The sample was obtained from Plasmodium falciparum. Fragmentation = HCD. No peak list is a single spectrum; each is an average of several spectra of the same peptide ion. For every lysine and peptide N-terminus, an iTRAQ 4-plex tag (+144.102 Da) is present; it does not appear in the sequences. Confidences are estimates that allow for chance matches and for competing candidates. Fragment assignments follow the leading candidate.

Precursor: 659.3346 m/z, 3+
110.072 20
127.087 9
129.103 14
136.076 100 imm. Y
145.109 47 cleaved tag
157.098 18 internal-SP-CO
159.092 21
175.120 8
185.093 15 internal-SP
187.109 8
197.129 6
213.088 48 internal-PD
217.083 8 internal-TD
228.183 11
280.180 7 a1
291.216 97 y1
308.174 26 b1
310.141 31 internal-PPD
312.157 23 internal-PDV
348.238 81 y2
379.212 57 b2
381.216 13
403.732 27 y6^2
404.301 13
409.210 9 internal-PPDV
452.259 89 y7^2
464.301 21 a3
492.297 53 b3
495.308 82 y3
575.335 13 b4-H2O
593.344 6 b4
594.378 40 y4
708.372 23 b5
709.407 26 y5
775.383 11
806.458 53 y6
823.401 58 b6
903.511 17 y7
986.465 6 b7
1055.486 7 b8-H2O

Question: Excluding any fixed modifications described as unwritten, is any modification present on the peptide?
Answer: No modification to report.

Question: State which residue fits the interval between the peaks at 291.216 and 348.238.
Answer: A gap of 57.022 fits glycine (G), residue mass 57.021.

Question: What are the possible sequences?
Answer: YAITDDYSPPDVFGK
How sure: 99%

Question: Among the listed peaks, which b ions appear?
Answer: b1, b2, b3, b4, b5, b6 and b7.

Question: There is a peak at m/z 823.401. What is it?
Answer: The peak at m/z 823.401 comes from b6, that is, the first 6 residues (YAITDD), charge 1+.